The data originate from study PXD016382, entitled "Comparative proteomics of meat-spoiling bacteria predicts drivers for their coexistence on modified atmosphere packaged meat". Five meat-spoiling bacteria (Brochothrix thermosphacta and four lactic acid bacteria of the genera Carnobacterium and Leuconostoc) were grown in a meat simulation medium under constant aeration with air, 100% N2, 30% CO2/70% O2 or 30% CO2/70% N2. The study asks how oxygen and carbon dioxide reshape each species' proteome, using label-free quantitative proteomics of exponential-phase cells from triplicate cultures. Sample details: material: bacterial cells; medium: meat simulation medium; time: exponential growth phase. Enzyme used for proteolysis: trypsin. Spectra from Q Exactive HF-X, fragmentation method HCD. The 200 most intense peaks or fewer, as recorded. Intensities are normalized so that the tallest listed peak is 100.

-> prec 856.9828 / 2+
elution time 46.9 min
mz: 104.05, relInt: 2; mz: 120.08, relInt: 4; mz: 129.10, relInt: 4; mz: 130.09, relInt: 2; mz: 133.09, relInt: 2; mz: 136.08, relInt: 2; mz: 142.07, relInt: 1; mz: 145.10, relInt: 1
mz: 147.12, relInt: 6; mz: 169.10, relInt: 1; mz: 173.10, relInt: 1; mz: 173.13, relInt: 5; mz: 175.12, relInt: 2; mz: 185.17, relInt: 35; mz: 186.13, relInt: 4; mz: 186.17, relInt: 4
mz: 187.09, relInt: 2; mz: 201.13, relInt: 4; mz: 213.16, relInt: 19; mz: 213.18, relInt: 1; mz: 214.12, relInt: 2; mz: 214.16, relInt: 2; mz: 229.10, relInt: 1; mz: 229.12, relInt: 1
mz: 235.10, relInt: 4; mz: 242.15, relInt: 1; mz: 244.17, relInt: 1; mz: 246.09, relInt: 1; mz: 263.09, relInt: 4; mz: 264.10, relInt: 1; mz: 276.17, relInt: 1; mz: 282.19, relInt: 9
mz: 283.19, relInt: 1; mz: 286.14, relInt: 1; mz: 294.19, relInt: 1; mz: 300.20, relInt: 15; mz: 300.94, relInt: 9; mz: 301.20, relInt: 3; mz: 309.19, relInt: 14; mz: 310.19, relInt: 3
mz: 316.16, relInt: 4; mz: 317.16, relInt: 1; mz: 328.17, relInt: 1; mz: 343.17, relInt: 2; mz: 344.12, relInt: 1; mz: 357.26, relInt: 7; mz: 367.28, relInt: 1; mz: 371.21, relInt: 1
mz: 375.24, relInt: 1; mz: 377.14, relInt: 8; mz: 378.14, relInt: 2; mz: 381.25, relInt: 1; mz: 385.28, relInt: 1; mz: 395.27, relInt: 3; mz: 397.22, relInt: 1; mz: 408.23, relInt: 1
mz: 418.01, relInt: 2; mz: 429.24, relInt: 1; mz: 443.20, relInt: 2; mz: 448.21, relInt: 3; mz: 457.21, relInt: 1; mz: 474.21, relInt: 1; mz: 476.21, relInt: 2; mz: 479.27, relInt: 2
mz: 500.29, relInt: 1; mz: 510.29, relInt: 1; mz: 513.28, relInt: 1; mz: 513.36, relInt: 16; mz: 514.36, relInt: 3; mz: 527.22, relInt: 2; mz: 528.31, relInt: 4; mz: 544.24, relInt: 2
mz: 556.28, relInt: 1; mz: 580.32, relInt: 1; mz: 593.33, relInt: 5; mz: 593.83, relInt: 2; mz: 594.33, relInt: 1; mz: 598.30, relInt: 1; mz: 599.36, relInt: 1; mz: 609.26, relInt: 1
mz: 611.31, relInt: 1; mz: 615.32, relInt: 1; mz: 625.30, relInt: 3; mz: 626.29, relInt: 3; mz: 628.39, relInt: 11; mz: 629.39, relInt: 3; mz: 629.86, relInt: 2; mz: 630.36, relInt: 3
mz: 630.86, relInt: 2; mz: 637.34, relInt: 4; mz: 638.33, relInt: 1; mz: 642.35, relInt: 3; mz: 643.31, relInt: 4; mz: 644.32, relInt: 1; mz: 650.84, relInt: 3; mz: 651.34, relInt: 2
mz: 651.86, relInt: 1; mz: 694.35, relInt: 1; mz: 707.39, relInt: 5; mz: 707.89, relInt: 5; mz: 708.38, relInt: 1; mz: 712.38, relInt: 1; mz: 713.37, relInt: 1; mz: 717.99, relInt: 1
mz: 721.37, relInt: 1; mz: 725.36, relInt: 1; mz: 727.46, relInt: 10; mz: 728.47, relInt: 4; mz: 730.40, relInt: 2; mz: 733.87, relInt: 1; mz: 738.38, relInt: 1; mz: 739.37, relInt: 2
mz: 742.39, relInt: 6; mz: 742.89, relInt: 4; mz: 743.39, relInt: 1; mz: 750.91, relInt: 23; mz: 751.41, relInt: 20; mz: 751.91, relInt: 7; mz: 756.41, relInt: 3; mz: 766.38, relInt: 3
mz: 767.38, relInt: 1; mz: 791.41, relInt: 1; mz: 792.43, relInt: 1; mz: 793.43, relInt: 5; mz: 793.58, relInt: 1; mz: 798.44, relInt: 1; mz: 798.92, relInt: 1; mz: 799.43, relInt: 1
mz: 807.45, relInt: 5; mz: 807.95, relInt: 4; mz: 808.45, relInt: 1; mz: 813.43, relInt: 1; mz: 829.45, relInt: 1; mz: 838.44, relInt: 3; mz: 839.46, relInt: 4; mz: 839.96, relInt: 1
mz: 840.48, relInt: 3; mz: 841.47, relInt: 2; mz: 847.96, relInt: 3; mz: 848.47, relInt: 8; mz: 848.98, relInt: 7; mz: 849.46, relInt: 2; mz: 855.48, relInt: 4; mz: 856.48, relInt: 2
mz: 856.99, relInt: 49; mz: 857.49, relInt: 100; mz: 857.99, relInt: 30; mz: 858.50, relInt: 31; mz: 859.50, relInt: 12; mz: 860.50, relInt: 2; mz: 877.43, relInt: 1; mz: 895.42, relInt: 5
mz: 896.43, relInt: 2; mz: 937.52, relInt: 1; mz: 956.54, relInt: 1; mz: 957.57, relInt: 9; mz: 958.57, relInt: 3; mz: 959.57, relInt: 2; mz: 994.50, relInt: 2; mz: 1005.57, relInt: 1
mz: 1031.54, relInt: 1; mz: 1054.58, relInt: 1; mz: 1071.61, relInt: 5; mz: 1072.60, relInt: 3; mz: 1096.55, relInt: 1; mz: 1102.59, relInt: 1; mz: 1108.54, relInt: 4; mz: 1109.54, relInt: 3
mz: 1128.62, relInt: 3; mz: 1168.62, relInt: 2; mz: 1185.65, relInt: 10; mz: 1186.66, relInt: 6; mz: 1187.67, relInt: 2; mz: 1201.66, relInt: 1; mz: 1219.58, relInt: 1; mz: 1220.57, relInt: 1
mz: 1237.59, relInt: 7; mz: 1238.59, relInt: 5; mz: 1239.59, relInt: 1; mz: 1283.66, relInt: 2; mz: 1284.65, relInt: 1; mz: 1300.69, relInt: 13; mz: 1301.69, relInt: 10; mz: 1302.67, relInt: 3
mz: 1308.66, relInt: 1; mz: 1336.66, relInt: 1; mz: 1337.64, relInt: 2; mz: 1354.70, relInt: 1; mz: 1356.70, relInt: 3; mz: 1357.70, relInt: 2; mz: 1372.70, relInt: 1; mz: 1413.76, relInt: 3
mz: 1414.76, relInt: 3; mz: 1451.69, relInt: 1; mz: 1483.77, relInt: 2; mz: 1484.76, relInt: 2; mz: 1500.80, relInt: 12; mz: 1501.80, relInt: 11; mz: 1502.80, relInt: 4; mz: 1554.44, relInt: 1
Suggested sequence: VISLDNNVMVDRPLK [99%]
Modifications: none
Cleavages seen: 12 of 14
Order not fixed by the main ion series: V8-M9, P13-L14
Ion assignments:
- a2, 185.17
- y13++, 750.91
- y13++ 13C, 751.41
- b2, 213.16
- y4, 513.36
- b3, 300.20
- y11, 1300.69
- y13, 1500.80
- y5, 628.39
- y13 13C, 1501.80
- y6, 727.46
- y10, 1185.65
- y11 13C, 1301.69
- y8, 957.57
- b3-H2O, 282.19
- p-NH3++, 848.47
- y3, 357.26
- p-NH3++ 13C, 848.98
- y13++ 13C2, 751.91
- y10 13C, 1186.66
- y13-NH3++, 742.39
- y1, 147.12
- y10++, 593.33
- y12++, 707.39
- y9, 1071.61
- internal-IS-CO, 173.13
- y14++, 807.45
- y12++ 13C, 707.89
- y13 13C2, 1502.80
- internal-SLD, 316.16
- y6 13C, 728.47
- y1-H2O, 129.10
- internal-NV-CO, 186.13
- internal-IS, 201.13
- a2 13C, 186.17
- b5, 528.31
- y13-NH3++ 13C, 742.89
- y8 13C, 958.57
- b7, 756.41
- y4 13C, 514.36
- b12, 1356.70
- y7-H2O, 840.48
- y12, 1413.76
- b4-H2O, 395.27
- y11++, 650.84
- y5 13C, 629.39
- b6, 642.35
- b8-NH3, 838.44
- y12 13C, 1414.76
- b3 13C, 301.20
- y10++ 13C, 593.83
- internal-NV, 214.12
- b7-NH3, 739.37
- y1-NH3, 130.09
- internal-LDN, 343.17
- y13-NH3, 1483.77
- Imm-M, 104.05
- y11-NH3, 1283.66
- y11++ 13C, 651.34
- y10-NH3, 1168.62
- y8 13C2, 959.57
- internal-DNNV, 443.20
- b2 13C, 214.16
- y10 13C2, 1187.67
- b12 13C, 1357.70
- y7-NH3, 841.47
- b7-H2O, 738.38
- b3-H2O 13C, 283.19
- internal-DNN, 344.12
- y14-NH3++, 798.92
- internal-LD, 229.12
- y9-NH3, 1054.58
- y13-NH3++ 13C2, 743.39
- internal-LDNN, 457.21
- internal-NNV, 328.17
- y12++ 13C2, 708.38
- internal-NN, 229.10
- b5-H2O, 510.29
- y14-H2O++, 798.44
- internal-ISLD, 429.24
- y14-NH3++ 13C, 799.43
- y10++ 13C2, 594.33
- internal-VDR, 371.21
Probably co-isolated: MMNVENVEEGTANFK/2 at m/z 856.90, with b2 263.09, y2 294.19, b3 377.14, y3 408.23, b4 476.21, y4 479.27, y5 580.32, y6 637.34, y7 766.38, y8 895.42, y9 994.50, y10 1108.54, y11 1237.59, y12 1336.66